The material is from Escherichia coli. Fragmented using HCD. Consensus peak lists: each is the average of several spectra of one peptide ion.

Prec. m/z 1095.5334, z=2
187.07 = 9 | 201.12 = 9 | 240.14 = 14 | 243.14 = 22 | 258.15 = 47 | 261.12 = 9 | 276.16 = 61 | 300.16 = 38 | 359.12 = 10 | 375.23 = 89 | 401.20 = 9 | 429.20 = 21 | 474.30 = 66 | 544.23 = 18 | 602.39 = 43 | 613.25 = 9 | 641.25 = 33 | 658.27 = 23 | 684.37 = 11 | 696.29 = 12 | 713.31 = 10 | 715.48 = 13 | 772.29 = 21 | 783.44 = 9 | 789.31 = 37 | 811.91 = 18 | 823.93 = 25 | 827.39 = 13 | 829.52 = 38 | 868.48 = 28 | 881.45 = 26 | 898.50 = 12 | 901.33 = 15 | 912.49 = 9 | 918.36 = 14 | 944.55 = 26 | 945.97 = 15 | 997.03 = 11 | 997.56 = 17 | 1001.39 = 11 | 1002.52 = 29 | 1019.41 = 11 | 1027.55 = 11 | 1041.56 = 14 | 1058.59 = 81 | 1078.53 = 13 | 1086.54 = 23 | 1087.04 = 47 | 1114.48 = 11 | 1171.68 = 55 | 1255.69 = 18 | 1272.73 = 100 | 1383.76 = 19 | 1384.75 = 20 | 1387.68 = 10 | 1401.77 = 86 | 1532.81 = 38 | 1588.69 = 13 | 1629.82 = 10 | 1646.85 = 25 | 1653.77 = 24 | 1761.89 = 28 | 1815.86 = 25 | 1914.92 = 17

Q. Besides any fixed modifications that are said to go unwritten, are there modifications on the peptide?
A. No reportable modification.

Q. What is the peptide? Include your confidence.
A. ADLEDNMETLNDNLKVVEK (confident)

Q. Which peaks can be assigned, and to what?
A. 187.07 [b2] | 243.14 [internal LE] | 258.15 [y2-H2O] | 276.16 [y2] | 300.16 [b3] | 359.12 [internal EDN] | 375.23 [y3] | 401.20 [a4] | 429.20 [b4] | 474.30 [y4] | 544.23 [b5] | 602.39 [y5] | 641.25 [b6-NH3] | 658.27 [b6] | 715.48 [y6] | 772.29 [b7-NH3] | 789.31 [b7] | 823.93 [y14++] | 829.52 [y7] | 881.45 [y15++] | 901.33 [b8-NH3] | 918.36 [b8] | 944.55 [y8] | 945.97 [y16++] | 1001.39 [b9-H2O] | 1019.41 [b9] | 1041.56 [y9-NH3] | 1058.59 [y9] | 1086.54 [parent-H2O++] | 1087.04 [parent-NH3++] | 1114.48 [b10-H2O] | 1171.68 [y10] | 1272.73 [y11] | 1383.76 [y12-H2O] | 1384.75 [y12-NH3] | 1401.77 [y12] | 1532.81 [y13] | 1588.69 [b14] | 1629.82 [y14-NH3] | 1646.85 [y14] | 1761.89 [y15] | 1815.86 [b16] | 1914.92 [b17]

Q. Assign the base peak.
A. The annotation at m/z 1272.73 is y11, which stands for the last 11 residues (TLNDNLKVVEK), charge 1+.

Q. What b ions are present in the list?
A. b2, b3, b4, b5, b6, b7, b8, b9, b14, b16 and b17.